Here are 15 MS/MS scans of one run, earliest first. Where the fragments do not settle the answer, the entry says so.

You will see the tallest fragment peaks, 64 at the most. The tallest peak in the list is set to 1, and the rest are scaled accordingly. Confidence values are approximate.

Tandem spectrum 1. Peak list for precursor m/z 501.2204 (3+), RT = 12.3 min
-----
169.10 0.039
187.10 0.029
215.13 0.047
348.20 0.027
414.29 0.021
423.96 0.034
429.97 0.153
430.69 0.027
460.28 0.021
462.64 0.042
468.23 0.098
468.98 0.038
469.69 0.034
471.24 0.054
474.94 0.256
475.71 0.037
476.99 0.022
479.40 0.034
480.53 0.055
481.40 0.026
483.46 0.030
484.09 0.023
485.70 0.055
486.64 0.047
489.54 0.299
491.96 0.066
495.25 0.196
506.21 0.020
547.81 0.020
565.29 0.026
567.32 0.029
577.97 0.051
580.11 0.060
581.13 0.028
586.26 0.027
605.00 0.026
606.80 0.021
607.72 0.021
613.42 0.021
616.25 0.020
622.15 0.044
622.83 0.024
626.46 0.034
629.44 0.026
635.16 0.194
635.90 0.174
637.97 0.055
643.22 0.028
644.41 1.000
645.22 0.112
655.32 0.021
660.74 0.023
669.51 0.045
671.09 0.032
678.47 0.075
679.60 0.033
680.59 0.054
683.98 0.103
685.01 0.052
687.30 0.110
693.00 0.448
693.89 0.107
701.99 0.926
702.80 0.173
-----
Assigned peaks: no assignments
Top candidate: no reliable match
Neutral mass: 1500.639 Da

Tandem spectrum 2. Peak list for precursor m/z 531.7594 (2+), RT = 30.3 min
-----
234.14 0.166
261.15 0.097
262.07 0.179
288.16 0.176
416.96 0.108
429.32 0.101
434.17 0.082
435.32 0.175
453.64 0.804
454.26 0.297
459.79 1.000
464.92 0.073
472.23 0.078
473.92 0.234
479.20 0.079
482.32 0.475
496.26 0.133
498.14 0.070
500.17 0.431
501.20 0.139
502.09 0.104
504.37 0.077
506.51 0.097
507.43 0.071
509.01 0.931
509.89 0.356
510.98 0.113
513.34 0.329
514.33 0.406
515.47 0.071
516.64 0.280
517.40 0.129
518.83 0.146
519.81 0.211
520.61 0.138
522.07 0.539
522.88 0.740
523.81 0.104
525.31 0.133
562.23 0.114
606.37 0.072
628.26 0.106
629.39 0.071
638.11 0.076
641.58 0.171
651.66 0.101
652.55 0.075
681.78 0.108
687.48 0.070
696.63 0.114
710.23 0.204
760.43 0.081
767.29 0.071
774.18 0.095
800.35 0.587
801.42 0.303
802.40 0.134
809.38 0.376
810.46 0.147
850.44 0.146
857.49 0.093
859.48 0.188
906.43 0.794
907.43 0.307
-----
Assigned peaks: no assignments
Top candidate: unassigned
Neutral mass: 1061.504 Da

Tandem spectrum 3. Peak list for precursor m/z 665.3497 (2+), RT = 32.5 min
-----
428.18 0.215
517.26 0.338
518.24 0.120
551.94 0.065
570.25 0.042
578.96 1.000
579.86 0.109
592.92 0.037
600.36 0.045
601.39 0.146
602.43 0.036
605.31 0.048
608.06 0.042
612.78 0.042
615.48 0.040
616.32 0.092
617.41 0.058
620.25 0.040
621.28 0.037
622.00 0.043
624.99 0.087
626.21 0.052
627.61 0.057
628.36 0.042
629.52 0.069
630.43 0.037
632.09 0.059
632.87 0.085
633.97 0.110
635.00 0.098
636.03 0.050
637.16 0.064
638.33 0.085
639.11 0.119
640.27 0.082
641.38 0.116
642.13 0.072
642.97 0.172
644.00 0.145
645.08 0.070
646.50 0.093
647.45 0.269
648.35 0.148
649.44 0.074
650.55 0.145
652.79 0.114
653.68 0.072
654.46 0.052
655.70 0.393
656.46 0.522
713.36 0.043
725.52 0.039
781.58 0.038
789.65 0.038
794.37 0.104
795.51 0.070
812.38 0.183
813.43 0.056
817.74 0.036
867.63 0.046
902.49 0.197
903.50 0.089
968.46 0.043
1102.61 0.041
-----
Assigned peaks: no assignments
Top candidate: unknown
Neutral mass: 1328.685 Da

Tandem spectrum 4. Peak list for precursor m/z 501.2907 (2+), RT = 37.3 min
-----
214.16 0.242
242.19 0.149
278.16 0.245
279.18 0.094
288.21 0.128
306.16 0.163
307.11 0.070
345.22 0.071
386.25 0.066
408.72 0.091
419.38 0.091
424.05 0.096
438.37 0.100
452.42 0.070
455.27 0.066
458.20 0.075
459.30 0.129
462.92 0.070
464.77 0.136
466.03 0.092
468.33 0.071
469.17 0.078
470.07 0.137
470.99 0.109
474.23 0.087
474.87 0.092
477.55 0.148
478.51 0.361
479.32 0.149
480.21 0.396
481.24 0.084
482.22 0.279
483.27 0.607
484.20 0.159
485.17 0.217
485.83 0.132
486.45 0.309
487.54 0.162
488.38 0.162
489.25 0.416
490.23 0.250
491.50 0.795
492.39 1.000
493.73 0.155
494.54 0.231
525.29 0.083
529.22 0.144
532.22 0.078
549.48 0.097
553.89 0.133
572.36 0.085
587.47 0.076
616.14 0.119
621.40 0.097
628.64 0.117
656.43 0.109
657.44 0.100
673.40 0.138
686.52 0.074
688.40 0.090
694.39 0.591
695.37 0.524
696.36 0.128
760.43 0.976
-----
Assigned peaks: 288.21 = y2, 345.22 = y3, 459.30 = y4, 572.36 = y5, 673.40 = y6, 760.43 = y7, 242.19 = b2, 525.29 = b5-H2O, 214.16 = a2, 686.52 = a7, 492.39 = prec-H2O++
Top candidate: [Carbamidomethyl]-AISTLNGLR (65%)
Neutral mass: 1000.567 Da

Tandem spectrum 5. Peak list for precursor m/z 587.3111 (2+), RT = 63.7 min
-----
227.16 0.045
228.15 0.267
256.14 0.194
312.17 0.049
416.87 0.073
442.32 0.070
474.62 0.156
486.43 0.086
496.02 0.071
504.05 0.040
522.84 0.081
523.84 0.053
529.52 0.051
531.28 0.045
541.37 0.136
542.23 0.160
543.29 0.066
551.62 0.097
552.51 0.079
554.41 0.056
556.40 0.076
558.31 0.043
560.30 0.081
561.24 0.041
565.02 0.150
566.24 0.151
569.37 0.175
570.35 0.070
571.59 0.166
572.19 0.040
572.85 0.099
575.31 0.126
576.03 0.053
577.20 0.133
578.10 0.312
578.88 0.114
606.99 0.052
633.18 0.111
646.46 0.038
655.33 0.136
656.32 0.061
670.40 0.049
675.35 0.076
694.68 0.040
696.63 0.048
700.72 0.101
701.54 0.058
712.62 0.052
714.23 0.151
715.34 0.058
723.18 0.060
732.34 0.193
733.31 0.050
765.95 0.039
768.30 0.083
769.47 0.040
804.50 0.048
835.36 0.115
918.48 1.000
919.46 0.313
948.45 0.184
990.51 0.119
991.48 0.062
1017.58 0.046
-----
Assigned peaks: 633.18 = y5, 732.34 = y6, 918.48 = y7, 1017.58 = y8, 256.14 = b2, 442.32 = b3, 541.37 = b4, 670.40 = b5, 228.15 = a2, 578.10 = prec-H2O++, 733.31 = y6 isotope, 919.46 = y7 isotope
Top candidate: [Carbamidomethyl]-VVWVEELDK (45%) / [Carbamidomethyl]-VVWVEEIDK (45%)
Neutral mass: 1172.608 Da

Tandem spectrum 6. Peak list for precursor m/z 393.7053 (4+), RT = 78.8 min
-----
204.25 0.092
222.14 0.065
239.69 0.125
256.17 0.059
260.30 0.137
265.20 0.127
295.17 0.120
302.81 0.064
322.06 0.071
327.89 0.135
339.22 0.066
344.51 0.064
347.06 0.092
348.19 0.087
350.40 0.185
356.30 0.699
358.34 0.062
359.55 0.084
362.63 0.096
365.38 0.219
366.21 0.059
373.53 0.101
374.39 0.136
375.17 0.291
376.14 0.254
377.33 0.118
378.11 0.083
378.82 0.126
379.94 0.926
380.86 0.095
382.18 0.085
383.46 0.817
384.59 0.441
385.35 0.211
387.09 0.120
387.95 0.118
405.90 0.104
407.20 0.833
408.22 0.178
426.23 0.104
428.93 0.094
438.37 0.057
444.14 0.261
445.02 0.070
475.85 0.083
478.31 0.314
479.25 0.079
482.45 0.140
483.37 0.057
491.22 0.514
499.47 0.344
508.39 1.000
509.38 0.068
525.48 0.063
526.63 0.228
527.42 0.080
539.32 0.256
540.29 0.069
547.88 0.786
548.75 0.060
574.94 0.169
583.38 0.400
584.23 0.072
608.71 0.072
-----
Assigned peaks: 260.30 = y2, 407.20 = y3, 478.31 = y4, 379.94 = y6++, 508.39 = y8++, 491.22 = b8++, 547.88 = b9++, 583.38 = b10++, 339.22 = b3-H2O, 426.23 = b4-H2O, 444.14 = b4 or y7++, 408.22 = y3 isotope, 479.25 = y4 isotope
Top candidate: KVESLQEEIAFLK with a calcium ion in place of two protons (+37.947 Da); the site is not settled (90%)
Neutral mass: 1570.792 Da

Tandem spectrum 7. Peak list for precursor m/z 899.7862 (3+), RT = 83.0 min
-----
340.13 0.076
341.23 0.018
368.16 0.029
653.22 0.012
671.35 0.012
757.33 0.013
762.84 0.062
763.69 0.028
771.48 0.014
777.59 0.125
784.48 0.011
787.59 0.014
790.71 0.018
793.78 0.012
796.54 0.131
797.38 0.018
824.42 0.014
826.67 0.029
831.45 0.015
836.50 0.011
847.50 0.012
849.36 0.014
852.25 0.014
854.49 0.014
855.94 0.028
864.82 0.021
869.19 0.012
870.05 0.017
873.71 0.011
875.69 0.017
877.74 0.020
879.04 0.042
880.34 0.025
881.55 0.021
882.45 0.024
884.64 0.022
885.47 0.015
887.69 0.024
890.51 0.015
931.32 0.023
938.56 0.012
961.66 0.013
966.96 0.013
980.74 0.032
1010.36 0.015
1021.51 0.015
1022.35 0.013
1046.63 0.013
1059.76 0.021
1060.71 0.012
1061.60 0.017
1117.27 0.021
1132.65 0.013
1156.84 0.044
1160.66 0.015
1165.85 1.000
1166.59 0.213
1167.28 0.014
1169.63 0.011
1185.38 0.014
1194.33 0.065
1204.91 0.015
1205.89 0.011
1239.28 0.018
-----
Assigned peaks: 880.34 = y16++, 980.74 = y18++, 1059.76 = y20++, 1117.27 = y21++, 1165.85 = y22++, 777.59 = y22+++, 368.16 = b2, 340.13 = a2
Top candidate: [Carbamidomethyl]-YFPDGTVTWQVDGKPLTTGIETSK (35%)
Neutral mass: 2696.337 Da

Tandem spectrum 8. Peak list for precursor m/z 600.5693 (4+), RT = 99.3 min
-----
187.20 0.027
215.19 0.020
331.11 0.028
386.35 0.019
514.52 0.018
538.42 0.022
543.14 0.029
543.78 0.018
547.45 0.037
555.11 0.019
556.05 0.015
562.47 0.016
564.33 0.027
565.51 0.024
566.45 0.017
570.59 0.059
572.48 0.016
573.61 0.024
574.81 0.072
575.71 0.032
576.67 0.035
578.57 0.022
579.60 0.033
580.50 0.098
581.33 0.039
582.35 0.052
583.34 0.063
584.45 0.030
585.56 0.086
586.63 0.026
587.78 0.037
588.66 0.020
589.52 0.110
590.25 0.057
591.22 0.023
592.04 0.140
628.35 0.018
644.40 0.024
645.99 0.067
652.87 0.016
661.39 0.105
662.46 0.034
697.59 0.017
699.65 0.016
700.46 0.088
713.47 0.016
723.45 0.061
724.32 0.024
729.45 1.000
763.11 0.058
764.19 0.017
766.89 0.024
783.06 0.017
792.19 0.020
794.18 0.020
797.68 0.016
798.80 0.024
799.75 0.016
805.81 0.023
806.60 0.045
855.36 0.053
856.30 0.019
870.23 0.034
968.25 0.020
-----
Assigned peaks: no assignments
Top candidate: no reliable match
Neutral mass: 2398.248 Da

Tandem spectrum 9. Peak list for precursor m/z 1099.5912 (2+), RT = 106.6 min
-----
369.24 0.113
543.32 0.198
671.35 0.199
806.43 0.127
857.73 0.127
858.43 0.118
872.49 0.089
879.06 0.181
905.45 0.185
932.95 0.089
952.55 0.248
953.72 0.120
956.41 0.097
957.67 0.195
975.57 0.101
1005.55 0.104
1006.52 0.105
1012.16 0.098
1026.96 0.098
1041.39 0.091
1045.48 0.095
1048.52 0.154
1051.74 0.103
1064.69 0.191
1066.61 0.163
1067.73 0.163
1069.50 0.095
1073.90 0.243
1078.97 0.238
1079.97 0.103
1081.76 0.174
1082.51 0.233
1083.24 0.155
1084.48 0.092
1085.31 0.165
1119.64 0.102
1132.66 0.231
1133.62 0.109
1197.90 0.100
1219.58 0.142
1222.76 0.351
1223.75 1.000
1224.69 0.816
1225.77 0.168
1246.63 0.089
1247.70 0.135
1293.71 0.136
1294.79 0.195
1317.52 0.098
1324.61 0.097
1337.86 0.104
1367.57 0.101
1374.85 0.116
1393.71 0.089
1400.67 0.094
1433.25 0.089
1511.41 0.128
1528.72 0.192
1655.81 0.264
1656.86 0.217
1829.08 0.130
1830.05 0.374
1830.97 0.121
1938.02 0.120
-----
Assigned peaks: 543.32 = y5, 671.35 = y6, 952.55 = y9, 1066.61 = y10, 1293.71 = y12, 806.43 = b6, 905.45 = b7, 1132.66 = b9, 1246.63 = b10, 1655.81 = b14, 953.72 = y9 isotope, 1133.62 = b9 isotope, 1656.86 = b14 isotope
Top candidate: [Carbamidomethyl]-TYEELLVNLNPIAQPLASR (40%)
Neutral mass: 2197.168 Da

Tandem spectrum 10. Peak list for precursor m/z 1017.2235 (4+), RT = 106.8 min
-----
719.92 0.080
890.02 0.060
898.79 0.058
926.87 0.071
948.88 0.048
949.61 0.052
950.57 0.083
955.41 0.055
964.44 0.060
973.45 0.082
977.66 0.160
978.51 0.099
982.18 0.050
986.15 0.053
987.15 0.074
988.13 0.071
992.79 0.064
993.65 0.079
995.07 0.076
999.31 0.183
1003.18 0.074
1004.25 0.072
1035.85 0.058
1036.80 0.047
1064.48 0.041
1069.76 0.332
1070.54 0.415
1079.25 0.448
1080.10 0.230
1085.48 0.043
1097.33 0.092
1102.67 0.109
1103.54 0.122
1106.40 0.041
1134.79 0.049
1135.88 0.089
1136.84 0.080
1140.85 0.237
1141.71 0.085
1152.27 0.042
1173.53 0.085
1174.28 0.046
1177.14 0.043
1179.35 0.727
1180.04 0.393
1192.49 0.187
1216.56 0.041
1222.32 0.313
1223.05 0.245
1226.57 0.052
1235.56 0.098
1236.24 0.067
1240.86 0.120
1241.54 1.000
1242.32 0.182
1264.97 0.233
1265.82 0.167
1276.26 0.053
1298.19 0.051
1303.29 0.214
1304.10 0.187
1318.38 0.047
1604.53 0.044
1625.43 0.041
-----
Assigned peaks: 1079.25 = y17++, 1135.88 = y18++, 1192.49 = y19++, 950.57 = y23+++, 1069.76 = y26+++, 1102.67 = y27+++, 1140.85 = y28+++, 1179.35 = y29+++, 1222.32 = y30+++, 1264.97 = y32+++, 1303.29 = y33+++
Top candidate: SADAGEDNVTEQTNHIIIPSYASWFDYNC[Carbamidomethyl]IHVIER picked at isotope +1 (60%) / SADAGEDNVTEQTN[Deamidated]HIIIPSYASWFDYNC[Carbamidomethyl]IHVIER (15%) / SADAGEDN[Deamidated]VTEQTNHIIIPSYASWFDYNC[Carbamidomethyl]IHVIER (10%) / SADAGEDNVTEQTNHIIIPSYASWFDYN[Deamidated]C[Carbamidomethyl]IHVIER (5%)
Neutral mass: 4064.865 Da (M+1 peak)

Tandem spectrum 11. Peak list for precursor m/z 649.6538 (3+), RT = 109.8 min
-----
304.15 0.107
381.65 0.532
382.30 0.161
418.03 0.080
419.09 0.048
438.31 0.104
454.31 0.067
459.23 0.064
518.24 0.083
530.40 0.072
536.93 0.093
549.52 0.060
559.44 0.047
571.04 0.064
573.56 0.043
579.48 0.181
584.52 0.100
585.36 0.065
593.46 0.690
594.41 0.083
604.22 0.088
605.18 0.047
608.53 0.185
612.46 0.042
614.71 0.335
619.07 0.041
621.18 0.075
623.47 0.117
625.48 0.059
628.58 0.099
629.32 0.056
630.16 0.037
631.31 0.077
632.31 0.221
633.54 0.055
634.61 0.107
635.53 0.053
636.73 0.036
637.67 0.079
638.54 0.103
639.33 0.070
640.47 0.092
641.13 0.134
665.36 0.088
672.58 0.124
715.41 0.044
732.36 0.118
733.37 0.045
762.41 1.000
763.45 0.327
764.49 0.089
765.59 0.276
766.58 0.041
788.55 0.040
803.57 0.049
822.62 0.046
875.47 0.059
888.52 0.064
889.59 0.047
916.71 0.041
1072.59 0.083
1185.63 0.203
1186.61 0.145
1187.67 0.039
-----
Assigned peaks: 762.41 = y6, 381.65 = y6++, 875.47 = y7, 438.31 = y7++, 803.57 = b7, 1072.59 = b10, 536.93 = b10++, 1185.63 = b11, 593.46 = b11++, 640.47 = y11-H2O++, 632.31 = b6-H2O, 584.52 = b11-H2O++, 763.45 = y6 isotope, 1186.61 = b11 isotope
Top candidate: LGIHKTDPTALTEEEVR with a calcium ion in place of two protons (+37.947 Da); the site is not settled (25%)
Neutral mass: 1945.940 Da

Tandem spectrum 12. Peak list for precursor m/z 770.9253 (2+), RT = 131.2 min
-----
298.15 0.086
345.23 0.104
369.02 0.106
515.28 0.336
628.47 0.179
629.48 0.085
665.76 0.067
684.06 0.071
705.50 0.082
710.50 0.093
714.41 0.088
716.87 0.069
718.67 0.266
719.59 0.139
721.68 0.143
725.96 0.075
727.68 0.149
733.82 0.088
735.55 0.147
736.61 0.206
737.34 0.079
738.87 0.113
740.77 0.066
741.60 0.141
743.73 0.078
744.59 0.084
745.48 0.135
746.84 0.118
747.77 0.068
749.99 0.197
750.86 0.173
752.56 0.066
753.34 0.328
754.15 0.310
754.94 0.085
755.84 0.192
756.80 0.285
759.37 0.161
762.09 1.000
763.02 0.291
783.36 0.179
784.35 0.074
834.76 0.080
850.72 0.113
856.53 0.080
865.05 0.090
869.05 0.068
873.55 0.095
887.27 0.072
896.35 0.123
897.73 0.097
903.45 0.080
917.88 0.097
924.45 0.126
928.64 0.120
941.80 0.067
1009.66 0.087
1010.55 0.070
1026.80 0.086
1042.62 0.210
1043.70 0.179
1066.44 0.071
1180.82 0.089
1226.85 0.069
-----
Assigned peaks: 345.23 = y3, 515.28 = y5, 628.47 = y6, 741.60 = y7, 1042.62 = y9, 1226.85 = y11, 298.15 = b2-NH3, 369.02 = b3-NH3, 783.36 = b6-NH3, 896.35 = b7-NH3, 1009.66 = b8-NH3, 1066.44 = b9-NH3, 762.09 = prec-H2O++, 629.48 = y6 isotope, 784.35 = b6-NH3 isotope, 1010.55 = b8-NH3 isotope
Top candidate: [Carbamidomethyl]-QEAIDWLLGLAVR (50%) / QE[Carbamidomethyl]AIDWLLGLAVR (25%)
Neutral mass: 1539.836 Da

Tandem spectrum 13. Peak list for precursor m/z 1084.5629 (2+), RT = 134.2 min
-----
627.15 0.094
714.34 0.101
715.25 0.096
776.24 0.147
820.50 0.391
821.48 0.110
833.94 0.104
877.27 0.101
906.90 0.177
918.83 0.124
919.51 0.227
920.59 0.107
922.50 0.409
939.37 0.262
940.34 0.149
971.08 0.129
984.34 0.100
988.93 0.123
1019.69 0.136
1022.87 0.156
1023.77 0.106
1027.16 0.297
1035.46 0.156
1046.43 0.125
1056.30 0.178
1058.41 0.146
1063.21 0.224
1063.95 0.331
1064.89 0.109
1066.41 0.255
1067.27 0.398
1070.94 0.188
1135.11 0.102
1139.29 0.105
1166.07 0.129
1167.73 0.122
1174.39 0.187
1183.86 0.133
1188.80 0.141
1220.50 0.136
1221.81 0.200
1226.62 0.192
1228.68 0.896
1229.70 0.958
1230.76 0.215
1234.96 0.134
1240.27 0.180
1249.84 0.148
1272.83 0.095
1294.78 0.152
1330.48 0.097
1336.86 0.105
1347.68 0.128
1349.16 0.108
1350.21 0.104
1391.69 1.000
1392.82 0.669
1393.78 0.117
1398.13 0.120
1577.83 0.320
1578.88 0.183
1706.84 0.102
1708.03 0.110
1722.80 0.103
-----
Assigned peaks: 1229.70 = y11, 1706.84 = y14, 971.08 = y16++, 776.24 = b6, 939.37 = b7, 1347.68 = b11, 1722.80 = b14, 922.50 = b7-NH3, 940.34 = b7 isotope, 1708.03 = y14 isotope
Top candidate: LNYAQWYPIVVFLN[Deamidated]PDSK (55%)
Neutral mass: 2167.111 Da

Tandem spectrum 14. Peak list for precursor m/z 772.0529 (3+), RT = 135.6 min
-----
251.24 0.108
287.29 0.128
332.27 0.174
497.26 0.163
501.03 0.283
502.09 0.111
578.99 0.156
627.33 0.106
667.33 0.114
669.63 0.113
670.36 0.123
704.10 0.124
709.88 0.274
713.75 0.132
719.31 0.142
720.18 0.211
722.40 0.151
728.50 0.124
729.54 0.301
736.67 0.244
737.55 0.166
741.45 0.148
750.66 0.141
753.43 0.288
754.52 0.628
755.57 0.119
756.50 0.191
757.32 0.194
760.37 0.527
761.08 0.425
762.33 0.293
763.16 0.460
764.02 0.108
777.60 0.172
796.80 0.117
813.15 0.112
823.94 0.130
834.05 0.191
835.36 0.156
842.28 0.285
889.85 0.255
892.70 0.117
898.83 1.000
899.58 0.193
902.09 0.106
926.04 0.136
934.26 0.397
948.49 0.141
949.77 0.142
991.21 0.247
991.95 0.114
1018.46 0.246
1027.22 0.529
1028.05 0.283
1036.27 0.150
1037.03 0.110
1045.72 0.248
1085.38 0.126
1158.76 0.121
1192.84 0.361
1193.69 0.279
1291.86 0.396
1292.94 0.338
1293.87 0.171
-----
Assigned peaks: no assignments
Top candidate: unidentified
Neutral mass: 2313.137 Da

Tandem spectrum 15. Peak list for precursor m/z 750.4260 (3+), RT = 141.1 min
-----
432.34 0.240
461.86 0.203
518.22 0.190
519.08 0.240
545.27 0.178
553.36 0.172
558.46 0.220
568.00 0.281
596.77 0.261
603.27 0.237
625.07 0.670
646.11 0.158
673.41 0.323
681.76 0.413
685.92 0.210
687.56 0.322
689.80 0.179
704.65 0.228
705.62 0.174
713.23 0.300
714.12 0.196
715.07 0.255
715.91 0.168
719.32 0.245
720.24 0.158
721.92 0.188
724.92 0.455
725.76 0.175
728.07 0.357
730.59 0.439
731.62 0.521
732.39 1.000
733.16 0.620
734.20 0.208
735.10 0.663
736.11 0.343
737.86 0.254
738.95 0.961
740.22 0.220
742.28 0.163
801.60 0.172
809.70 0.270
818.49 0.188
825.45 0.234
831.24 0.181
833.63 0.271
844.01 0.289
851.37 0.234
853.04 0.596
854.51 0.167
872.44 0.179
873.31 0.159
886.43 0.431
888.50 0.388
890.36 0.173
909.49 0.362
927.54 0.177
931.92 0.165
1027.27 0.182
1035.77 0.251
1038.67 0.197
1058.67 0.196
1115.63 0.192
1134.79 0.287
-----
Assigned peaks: no assignments
Top candidate: unknown
Neutral mass: 2248.256 Da

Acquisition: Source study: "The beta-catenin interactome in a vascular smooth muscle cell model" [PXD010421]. Species sampled: Rattus norvegicus. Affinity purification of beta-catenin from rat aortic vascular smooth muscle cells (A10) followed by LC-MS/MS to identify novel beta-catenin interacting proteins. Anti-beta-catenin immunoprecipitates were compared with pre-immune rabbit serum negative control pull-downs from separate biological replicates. The sample: strain: A10 (ATCC CRL-1476); material: aortic vascular smooth muscle cells; medium: high glucose DMEM with 10% fetal bovine serum; treatment: rabbit serum control pull-down; extract: immunoprecipitate eluate. Digestion: trypsin. The instrument in this experiment was LTQ Orbitrap Elite; ions were fragmented by CID. Fragment masses are of low resolution, good to about 0.5 m/z.